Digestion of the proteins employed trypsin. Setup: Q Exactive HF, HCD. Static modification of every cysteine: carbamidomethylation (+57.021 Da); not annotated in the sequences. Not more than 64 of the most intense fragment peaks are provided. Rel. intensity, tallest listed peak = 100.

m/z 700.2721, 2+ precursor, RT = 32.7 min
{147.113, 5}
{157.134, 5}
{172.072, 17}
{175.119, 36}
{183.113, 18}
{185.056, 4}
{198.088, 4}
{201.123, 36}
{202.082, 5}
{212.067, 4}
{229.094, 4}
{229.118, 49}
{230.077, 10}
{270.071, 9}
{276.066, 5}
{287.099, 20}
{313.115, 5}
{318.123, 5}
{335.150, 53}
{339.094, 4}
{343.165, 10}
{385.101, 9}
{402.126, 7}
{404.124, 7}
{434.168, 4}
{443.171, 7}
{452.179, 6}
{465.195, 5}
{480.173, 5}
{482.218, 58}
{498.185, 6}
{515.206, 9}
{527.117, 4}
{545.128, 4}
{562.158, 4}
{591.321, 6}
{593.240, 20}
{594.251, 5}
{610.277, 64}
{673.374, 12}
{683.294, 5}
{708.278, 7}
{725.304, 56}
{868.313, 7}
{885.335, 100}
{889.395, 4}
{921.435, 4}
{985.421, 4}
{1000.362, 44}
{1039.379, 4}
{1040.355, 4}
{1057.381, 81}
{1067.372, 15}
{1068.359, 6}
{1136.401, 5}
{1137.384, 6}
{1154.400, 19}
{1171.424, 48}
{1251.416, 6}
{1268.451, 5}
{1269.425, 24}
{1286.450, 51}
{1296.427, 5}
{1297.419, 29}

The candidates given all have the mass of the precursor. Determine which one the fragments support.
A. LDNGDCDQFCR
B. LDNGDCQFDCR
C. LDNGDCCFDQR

Option A: LDNGDCDQFCR.

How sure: 0.99
Explained peaks:
885.335	y6
1057.381	y8
610.277	y4
482.218	y3
725.304	y5
335.150	y2
1286.450	y10
229.118	b2
1171.424	y9
1000.362	y7
175.119	y1
201.123	a2
1269.425	y10-17
287.099	int. DNG
1154.400	y9-17
172.072	int. NG
230.077	int. DN
343.165	b3
515.206	b5
708.278	y5-17
443.171	y6^2
402.126	int. DNGD
404.124	int. CDQ
868.313	y6-17
498.185	b5-17
276.066	int. DC
318.123	y2-17
202.082	int. DN-28
465.195	y3-17
1268.451	y10-18
434.168	y6-18^2
1040.355	y8-17
1039.379	y8-18